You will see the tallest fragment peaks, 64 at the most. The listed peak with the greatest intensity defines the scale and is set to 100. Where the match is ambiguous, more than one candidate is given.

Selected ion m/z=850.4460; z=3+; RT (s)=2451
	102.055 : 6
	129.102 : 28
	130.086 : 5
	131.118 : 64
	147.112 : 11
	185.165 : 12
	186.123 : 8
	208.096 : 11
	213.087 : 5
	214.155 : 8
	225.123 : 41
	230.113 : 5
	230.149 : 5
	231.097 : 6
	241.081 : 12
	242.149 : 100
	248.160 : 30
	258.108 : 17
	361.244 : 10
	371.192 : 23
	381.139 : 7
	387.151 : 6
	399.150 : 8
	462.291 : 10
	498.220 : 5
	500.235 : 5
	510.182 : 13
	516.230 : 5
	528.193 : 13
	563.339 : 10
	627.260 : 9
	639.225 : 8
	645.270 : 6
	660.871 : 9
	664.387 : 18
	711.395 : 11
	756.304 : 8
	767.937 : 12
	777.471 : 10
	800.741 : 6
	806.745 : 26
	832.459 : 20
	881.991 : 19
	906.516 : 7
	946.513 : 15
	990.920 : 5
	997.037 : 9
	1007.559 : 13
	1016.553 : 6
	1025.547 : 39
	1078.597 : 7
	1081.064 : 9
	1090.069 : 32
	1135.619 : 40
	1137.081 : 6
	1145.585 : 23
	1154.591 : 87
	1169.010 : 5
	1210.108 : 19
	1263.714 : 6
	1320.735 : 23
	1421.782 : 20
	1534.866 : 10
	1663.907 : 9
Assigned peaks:
147.112 → y1 +K
248.160 → y2 +T
361.244 → y3 +I
462.291 → y4 +T
563.339 → y5 +T
664.387 → y6 +T
777.471 → y7 +I
906.516 → y8 +E
1007.559 → y9 +T
1078.597 → y10 +A
1135.619 → y11 +G
1263.714 → y12 +K
1320.735 → y13 +G
660.871 → y13++
1421.782 → y14 +T
711.395 → y14++
1534.866 → y15 +L
767.937 → y15++
1663.907 → y16 +E
832.459 → y16++
881.991 → y17++ +V
946.513 → y18++ +E
997.037 → y19++ +T
1025.547 → y20++ +G
1090.069 → y21++ +E
1154.591 → y22++ +E
242.149 → b2 +IQ
371.192 → b3 +E
500.235 → b4 +E
129.102 → y1-H2O
130.086 → y1-NH3
230.149 → y2-H2O
1081.064 → y21-H2O++
1145.585 → y22-H2O++
1210.108 → y23-NH3++
225.123 → b2-NH3
214.155 → a2
186.123 → internal GK
213.087 → internal TE-H2O
230.113 → internal GAT
231.097 → internal TE
258.108 → internal QE
387.151 → internal QEE
102.055 → Imm-E
Candidates: {"IQEEGTEVELTGKGATEITTTITK": "99%"}
PTMs: none
Chemical formula: C108H185N27O43
Calculated monoisotopic mass: 2548.3120 Da
Intensity explained: 77%
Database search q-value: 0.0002
Observed mass: 2548.316 Da

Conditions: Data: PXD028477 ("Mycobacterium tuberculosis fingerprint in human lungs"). The study covers Homo sapiens and Mycobacterium tuberculosis H37Rv. Sample conditions: material: exhaled breath condensate; extract: total protein, trypsin digest. Cleaved with trypsin. Acquisition was done on Q Exactive HF-X.